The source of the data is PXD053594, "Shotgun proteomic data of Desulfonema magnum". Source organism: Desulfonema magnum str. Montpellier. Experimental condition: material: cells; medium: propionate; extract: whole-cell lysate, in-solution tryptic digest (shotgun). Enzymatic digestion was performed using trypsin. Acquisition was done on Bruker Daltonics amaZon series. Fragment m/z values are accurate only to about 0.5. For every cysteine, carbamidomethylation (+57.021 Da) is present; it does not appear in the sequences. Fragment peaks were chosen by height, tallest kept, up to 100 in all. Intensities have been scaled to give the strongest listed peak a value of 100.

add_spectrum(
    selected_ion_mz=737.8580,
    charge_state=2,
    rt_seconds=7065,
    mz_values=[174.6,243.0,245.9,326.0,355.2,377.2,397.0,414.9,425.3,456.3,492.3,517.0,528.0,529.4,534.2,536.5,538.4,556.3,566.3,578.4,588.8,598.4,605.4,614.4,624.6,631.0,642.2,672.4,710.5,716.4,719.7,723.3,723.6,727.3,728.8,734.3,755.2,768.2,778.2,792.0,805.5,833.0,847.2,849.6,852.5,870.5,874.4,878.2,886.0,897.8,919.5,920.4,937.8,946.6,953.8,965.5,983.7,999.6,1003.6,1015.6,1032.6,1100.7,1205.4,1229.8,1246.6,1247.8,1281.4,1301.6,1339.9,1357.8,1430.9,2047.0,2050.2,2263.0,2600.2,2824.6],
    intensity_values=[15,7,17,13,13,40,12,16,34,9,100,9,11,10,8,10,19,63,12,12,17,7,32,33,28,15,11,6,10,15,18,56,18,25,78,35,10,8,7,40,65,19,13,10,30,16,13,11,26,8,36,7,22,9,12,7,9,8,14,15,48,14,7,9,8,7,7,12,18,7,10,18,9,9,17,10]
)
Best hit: EVDVLNAELDMAR [0.99]
Modified residues: none
Elemental formula: C61H103N17O23S
Monoisotopic mass: 1473.7133 Da
Intensity explained: 51%
Species: Desulfonema magnum
Residues the ladder does not order: E1-V2, M11-R13
Assignments: [(377.2, "y3"), (492.3, "y4"), (605.4, "y5"), (734.3, "y6"), (805.5, "y7"), (919.5, "y8"), (1032.6, "y9"), (517.0, "y9++"), (566.3, "y10++"), (1246.6, "y11"), (556.3, "b5"), (870.5, "b8"), (983.7, "b9"), (716.4, "y6-H2O"), (1015.6, "y9-NH3"), (326.0, "b3-H2O"), (425.3, "b4-H2O"), (538.4, "b5-H2O"), (723.3, "b7-H2O"), (852.5, "b8-H2O"), (965.5, "b9-H2O"), (728.8, "p-H2O++"), (920.4, "y8 M+1")]